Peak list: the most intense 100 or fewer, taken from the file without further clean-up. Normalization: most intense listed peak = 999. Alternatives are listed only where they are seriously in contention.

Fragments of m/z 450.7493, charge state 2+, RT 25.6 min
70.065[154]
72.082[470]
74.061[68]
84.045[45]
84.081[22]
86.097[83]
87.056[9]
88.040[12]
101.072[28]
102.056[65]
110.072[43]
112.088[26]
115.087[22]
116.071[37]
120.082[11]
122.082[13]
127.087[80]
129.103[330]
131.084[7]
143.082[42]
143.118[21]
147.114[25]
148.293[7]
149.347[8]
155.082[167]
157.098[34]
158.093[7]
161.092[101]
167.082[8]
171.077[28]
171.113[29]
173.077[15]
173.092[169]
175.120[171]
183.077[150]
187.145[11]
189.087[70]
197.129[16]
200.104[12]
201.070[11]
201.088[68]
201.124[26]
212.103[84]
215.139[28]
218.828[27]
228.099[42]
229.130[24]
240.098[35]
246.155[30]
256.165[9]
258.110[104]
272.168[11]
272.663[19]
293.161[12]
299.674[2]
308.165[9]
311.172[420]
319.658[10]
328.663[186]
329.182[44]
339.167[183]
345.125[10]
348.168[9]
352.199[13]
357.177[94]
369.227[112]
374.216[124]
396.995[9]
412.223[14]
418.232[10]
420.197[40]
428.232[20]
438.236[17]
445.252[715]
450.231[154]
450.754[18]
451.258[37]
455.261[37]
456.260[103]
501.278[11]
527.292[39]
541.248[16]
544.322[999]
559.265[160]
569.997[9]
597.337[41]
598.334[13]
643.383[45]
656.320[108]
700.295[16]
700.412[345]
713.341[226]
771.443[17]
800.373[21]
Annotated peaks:
175.12: y1
246.16: y2
374.22: y3
445.25: y4
544.32: y5
272.66: y5 2+
643.38: y6
700.41: y7
771.44: y8
201.09: b2
258.11: b3
357.18: b4
527.29: b6
158.09: y1-NH3
229.13: y2-NH3
428.23: y4-NH3
183.08: b2-H2O
240.10: b3-H2O
339.17: b4-H2O
438.24: b5-H2O
102.06: a1
173.09: a2
329.18: a4
129.10: GV-CO internal
143.12: VA-CO internal
157.10: GV internal
171.11: VA internal
200.10: AQ internal
256.17: GVV internal
72.08: imm(V)
84.05: imm(E-H2O)
101.07: imm(Q)
112.09: imm(R-NH3)
First choice: EAGVVAQAR (very high)
PTMs: none
Monoisotopic mass: 899.4825 Da
Mass error: +1.7 ppm
Intensity explained: 59%
Bond coverage: 8 of 8
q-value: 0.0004
Species: Homo sapiens
Measured neutral mass: 899.484 Da
Stretches of unproven order: none

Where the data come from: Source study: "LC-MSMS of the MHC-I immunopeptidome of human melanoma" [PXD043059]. Species of origin: Homo sapiens. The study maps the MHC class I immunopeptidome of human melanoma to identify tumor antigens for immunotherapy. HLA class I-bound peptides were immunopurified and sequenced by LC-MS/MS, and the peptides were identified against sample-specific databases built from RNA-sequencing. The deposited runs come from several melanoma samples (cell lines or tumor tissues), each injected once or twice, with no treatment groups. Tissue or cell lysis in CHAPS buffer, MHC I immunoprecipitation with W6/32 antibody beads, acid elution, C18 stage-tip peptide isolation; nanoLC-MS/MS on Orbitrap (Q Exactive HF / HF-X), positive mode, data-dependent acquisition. Sample conditions: extract: MHC class I immunoprecipitated peptides. Measurement was carried out with no protease digestion.